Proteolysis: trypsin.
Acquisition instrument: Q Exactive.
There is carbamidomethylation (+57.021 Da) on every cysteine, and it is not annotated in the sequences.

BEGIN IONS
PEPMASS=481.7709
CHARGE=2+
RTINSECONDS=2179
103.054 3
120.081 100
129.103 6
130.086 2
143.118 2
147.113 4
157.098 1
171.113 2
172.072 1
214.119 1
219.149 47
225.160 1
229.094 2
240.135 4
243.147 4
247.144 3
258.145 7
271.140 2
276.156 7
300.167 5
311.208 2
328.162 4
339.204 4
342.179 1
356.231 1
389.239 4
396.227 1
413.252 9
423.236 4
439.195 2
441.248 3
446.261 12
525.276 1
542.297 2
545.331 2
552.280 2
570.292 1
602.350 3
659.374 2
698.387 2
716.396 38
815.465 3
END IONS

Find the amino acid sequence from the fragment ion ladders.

Neutral precursor mass: 961.527 Da, from m/z 481.7709 at charge 2+.

y-ion series, C-terminus onward, starting at 19.018 (water plus a proton):
y1 147.113: +128.095 = K
y2 276.156: +129.043 = E
y3 389.239: +113.083 = L/I
y4 446.261: +57.022 = G
y5 545.331: +99.070 = V
y6 602.350: +57.019 = G
y7 659.374: +57.024 = G
y8 716.396: +57.022 = G
y9 815.465: +99.069 = V
What remains between the final y ion and the whole peptide (MH+)? 147.07 = F

The sequence assigned to this spectrum is FVGGGVGLEK, and its computed mass is 961.523 Da. Note that the steps do not separate L from I.

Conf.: confident
Peaks accounted for: 120.081 = imm. F | 129.103 = y1-H2O | 130.086 = y1-NH3 | 143.118 = GL-CO internal | 147.113 = y1 | 157.098 = VG internal | 171.113 = GL internal | 172.072 = GGG internal | 214.119 = VGG internal | 219.149 = a2 | 247.144 = b2 | 258.145 = y2-H2O | 271.140 = VGGG internal | 276.156 = y2 | 389.239 = y3 | 446.261 = y4 | 545.331 = y5 | 602.350 = y6 | 659.374 = y7 | 698.387 = y8-H2O | 716.396 = y8 | 815.465 = y9